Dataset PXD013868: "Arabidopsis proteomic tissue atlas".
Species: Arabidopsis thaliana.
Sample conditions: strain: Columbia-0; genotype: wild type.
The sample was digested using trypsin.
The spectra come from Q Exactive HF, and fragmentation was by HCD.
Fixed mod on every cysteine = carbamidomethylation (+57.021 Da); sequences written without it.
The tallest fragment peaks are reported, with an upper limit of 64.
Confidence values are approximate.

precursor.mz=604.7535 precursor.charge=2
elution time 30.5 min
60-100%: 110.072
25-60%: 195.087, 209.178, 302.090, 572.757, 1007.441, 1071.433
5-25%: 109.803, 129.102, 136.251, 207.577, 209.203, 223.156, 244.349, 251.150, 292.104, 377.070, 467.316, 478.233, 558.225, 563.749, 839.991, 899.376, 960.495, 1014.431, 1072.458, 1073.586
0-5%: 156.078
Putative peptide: HGDDIEGM[Oxidation]YR (probable, 90%)
Modifications: oxidation on M8
Formula: C49H73N15O19S
Calculated mass: 1207.4928 Da
Precursor mass error: -0.3 ppm
Explained intensity: 54%
Matched peaks: 110.072 immonium H; 195.087 b2; 292.104 b3-H2O; 572.757 precursor-CH4SO++; 899.376 y7; 1007.441 y9-CH4SO; 1014.431 y8; 1071.433 y9